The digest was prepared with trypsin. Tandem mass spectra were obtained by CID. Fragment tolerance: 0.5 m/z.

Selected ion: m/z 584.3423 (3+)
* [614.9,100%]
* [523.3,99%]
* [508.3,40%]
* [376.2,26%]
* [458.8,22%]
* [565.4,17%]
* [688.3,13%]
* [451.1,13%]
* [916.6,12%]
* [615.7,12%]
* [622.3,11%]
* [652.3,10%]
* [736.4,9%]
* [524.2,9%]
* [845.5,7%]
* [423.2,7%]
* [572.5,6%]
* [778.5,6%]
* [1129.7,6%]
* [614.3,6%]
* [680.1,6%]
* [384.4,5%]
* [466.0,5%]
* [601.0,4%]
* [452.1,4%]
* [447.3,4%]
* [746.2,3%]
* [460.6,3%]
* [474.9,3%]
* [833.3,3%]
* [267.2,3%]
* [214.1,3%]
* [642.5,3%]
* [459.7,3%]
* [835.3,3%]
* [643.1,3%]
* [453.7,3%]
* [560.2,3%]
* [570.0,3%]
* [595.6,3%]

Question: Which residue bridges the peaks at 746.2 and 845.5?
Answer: The gap comes to 99.3. The residue that fits is valine (V), residue mass 99.1.

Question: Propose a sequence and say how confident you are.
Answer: M(+15.99)FGVPVVVAVNVFK(+229.16) (99%)

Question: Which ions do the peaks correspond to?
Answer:
- 614.9: b12++
- 523.3: y2
- 508.3: b10++
- 376.2: y1
- 458.8: b9++
- 565.4: b11++
- 688.3: b13++
- 451.1: b4
- 916.6: b9
- 622.3: y3
- 736.4: y4
- 524.2: y2 iso1
- 845.5: b8
- 1129.7: b11
- 452.1: b4 iso1
- 746.2: b7
- 835.3: y5
- 453.7: y6++

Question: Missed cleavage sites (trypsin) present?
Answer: No site was missed.

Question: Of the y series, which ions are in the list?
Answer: y1, y2, y3, y4, y5 and y6.

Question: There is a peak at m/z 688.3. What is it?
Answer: m/z 688.3: b13++, the first 13 residues (MFGVPVVVAVNVF), charge 2+.